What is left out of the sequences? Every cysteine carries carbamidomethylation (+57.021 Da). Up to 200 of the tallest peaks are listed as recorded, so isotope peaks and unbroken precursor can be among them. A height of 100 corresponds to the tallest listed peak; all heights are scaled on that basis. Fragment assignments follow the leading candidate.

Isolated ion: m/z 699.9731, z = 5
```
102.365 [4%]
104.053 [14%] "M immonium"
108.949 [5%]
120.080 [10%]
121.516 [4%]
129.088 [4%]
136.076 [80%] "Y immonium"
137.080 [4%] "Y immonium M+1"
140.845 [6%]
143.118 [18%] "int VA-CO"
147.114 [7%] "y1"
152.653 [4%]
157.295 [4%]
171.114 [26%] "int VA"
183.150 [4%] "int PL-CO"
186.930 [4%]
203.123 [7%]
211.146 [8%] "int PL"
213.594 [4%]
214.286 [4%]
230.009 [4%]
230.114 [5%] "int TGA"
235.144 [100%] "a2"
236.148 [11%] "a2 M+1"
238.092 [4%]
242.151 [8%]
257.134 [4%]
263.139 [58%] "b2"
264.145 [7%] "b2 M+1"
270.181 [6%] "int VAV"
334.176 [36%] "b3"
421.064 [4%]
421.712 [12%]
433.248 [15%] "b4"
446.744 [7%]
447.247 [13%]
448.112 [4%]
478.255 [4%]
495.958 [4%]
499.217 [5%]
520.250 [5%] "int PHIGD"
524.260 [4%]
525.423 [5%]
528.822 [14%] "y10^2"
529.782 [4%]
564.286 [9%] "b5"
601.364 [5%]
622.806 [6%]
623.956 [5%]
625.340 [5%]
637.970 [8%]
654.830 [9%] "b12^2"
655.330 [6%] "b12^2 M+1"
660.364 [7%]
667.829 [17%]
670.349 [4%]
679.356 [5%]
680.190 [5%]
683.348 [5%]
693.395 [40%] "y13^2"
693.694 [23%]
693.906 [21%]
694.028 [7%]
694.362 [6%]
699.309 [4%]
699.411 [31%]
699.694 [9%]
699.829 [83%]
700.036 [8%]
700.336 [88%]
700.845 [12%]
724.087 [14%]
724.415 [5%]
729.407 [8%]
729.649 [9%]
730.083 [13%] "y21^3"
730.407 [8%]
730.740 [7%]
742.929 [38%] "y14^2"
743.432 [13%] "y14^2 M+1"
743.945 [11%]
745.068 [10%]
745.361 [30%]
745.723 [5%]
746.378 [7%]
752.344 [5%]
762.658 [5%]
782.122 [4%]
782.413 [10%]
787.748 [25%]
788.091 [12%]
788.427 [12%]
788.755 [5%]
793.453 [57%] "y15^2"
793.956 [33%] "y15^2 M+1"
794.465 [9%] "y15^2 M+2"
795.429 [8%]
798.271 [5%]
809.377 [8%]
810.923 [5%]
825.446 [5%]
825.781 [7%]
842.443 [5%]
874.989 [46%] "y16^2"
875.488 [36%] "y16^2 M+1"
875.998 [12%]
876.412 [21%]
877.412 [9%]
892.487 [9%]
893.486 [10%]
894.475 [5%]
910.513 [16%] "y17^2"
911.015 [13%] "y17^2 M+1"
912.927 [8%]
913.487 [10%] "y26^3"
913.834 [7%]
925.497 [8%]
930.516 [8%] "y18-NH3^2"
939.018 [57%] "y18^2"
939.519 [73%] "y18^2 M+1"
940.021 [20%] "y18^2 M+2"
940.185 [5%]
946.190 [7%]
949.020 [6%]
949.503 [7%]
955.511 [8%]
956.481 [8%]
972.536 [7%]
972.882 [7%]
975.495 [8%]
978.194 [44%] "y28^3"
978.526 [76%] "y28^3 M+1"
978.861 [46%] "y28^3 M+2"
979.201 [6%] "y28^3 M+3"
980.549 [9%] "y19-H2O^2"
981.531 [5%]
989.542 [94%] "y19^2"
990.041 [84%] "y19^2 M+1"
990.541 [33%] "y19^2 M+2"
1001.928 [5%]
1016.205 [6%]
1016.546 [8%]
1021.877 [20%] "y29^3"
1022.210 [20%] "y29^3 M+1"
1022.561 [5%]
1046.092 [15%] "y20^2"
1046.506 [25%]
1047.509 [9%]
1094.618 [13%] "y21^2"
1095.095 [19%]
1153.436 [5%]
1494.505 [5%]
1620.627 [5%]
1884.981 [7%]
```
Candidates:
- YVAVMPPHIGDQPLTGAYTVTLDGRGPSRVISK (prob. 0.99)
Formula: C156H251N43O46S
Organism: Homo sapiens
Precursor neutral mass: 3494.829 Da

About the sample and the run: The sample was sourced from Homo sapiens. Proteins were subjected to digestion with trypsin. Method used for fragmentation: HCD.